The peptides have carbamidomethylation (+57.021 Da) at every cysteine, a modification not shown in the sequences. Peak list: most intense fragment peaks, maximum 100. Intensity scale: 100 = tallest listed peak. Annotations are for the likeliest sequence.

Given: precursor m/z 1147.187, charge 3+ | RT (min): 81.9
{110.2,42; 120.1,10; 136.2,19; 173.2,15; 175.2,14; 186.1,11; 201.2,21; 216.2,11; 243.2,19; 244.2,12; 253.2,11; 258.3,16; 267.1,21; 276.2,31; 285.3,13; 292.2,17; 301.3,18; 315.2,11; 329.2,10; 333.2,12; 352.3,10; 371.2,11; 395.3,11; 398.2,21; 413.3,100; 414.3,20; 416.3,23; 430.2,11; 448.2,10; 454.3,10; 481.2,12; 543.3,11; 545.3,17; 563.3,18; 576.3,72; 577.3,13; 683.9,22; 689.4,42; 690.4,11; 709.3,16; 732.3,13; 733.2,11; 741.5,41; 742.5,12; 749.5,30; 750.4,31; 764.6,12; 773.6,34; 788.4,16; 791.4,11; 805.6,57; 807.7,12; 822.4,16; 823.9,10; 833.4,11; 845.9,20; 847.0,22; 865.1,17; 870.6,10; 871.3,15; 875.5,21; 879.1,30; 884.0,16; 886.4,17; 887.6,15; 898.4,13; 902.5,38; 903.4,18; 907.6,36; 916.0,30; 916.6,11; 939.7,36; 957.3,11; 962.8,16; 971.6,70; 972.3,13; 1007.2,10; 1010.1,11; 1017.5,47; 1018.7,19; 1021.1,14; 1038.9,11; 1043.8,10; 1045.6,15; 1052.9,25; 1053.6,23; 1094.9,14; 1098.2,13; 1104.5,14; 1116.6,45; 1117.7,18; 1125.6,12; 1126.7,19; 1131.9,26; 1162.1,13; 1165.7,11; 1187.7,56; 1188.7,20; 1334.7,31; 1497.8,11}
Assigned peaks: y2 +EK 276.2 | y3 +H 413.3 | y4 +Y 576.3 | y5 +L 689.4 | y6 +V 788.4 | y7 +N 902.5 | y8 +D 1017.5 | y9 +V 1116.6 | y10 +A 1187.7 | y11 +F 1334.7 | y12 +Y 1497.8 | b2 +AE 201.2 | b3 +N 315.2 | b4 +T 416.3 | b5 +M(ox) 563.3 | b7 +WH 886.4 | b11^2+ 683.9 | b12^2+ +D 741.5 | b13^2+ +Q 805.6 | b14^2+ +F 879.1 | b15^2+ +G 907.6 | b16^2+ +Q 971.6 | b18^2+ +YF 1126.7 | b4-18 398.2 | b5-18 545.3 | b6-17 732.3 | b15-18^2+ 898.4 | a2 173.2 | y12^2+ or b6 749.5 | b19^2+ or y19^2+ 1162.1 | imm. H 110.2 | imm. F 120.1 | imm. Y 136.2 | y3 M+1 414.3 | y4 M+1 577.3 | y5 M+1 690.4 | y7 M+1 903.4 | y8 M+1 1018.7 | y9 M+1 1117.7 | y10 M+1 1188.7
Proposed peptide: AENTM(ox)WHETLHDQFGQYFAVDNVLYHEK isolated at M+1
Probability correct: 0.90
Theoretical neutral mass: 3437.5411 Da; Intensity explained: 56%; Observed mass: 3438.539 Da (M+1 peak); Residues the ladder does not order: A1-E2, W6-H7, E8-H11, E27-K28

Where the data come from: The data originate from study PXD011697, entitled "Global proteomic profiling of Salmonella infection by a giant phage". Conditions of this sample: organism: Salmonella enterica serovar Typhimurium; material: cells; medium: M9CA medium with glucose. Peptides were generated by digestion with trypsin. MS instrument: Orbitrap Fusion Lumos. Expect fragment mass errors of up to 0.5 m/z.